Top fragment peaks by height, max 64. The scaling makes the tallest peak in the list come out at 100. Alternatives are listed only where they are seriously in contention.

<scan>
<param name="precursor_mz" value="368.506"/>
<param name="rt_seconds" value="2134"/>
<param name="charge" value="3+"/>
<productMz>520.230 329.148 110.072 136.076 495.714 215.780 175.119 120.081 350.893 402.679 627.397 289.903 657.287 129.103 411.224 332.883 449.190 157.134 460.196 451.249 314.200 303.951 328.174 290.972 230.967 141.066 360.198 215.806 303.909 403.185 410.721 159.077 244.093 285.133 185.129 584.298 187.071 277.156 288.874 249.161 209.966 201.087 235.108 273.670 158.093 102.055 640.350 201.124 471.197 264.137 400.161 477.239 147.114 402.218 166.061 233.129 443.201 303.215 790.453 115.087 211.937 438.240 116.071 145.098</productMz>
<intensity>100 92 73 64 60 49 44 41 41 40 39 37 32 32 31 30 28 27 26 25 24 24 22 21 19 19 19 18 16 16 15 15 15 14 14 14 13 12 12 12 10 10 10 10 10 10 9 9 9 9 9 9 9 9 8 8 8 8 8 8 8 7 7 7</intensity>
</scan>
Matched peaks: y1 +R 175.119, y3 +NC(+57.02) 449.190, y4 +A 520.230, y5 +H 657.287, y5++ 329.148, y6++ +F 402.679, y7++ +D 460.196, y8++ +A 495.714, b2 +LA 185.129, y1-NH3 158.093, a2 157.134, int AD-CO 159.077, int AD 187.071, int FH 285.133, int DFH 400.161, int ADFH 471.197, immonium H 110.072, immonium F 120.081
Peptide: LADFHANC(+57.02)R [confident, 99%]
Formula: C46H70N16O14S; Theoretical neutral mass: 1102.4978 Da; Protein match: GDNF family receptor alpha-2 (Gfra2, O08842); Residues: 268-276; Order not fixed by the main ion series: N7-C8

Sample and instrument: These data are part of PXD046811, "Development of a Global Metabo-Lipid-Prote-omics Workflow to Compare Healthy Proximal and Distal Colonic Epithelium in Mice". Derived from Mus musculus. The sample: genotype: wild type; health: healthy. Proteolytic enzyme: trypsin. Instrument used: Q Exactive HF-X. Fragmentation used: HCD.